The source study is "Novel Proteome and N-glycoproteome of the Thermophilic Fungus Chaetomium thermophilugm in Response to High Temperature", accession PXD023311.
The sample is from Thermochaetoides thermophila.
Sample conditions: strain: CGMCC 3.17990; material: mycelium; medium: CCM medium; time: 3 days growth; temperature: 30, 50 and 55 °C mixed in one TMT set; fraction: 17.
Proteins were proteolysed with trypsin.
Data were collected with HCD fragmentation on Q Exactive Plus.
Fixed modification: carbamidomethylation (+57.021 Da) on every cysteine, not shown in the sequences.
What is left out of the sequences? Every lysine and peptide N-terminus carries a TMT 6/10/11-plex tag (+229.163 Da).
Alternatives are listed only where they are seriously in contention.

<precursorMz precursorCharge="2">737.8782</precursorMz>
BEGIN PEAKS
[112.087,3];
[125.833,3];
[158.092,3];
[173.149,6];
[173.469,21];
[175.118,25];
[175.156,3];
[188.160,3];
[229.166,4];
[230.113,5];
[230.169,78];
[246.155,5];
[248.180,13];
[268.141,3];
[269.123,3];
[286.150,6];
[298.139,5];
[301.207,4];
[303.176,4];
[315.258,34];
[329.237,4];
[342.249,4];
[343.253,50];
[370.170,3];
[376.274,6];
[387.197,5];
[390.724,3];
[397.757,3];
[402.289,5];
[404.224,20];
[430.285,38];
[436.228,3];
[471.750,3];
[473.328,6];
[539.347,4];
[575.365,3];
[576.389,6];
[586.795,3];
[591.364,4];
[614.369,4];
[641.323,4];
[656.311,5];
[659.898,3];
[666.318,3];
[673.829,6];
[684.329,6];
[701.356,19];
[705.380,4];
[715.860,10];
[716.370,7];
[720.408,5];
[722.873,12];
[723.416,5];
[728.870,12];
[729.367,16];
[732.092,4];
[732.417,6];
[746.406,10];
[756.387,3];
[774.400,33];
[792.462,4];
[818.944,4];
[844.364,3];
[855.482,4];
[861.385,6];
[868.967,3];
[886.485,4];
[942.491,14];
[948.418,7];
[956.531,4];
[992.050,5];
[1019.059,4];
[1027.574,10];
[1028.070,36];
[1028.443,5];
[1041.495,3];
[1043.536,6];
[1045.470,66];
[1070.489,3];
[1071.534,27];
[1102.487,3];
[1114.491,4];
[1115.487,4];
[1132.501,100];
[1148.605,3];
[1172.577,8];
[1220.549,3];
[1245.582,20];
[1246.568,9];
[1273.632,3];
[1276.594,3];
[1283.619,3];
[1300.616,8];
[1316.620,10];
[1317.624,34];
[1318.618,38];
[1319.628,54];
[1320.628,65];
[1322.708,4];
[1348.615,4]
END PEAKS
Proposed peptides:
1. ISPSCPAETQR (confidence 99%)
Matched intensity: 54%
Bond coverage: 9 of 10
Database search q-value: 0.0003
From protein: Arginine N-methyltransferase 2-like protein (CTHT_0057220, G0SCH2)
Protein's organism: Chaetomium thermophilum
Precursor neutral mass: 1473.742 Da
Residues whose order the peaks leave open: P6-A7
Assigned peaks: 1132.50 is y10 | 230.17 is tag ion | 1045.47 is y9 | 343.25 is b1 | 430.29 is b2 | 315.26 is a1 | 774.40 is b5 | 1071.53 is b8 | 175.12 is y1 | 404.22 is y3 | 701.36 is y6 | 729.37 is precursor-NH3^2 | 942.49 is b7 | 728.87 is precursor-H2O^2 | 746.41 is a5 | 1172.58 is b9 | 948.42 is y8 | 1043.54 is a8 | 684.33 is y6-NH3 | 286.15 is y2-NH3 | 861.39 is y7 | 402.29 is a2 | 298.14 is int PAE | 230.11 is int TQ | 1028.44 is y9-NH3 | 387.20 is y3-NH3 | 1115.49 is y10-H2O+i | 1114.49 is y10-H2O | 303.18 is y2 | 614.37 is b4 | 158.09 is y1-NH3 | 1283.62 is b10-NH3 | 756.39 is b5-H2O | 112.09 is R-NH3 immonium | 844.36 is y7-NH3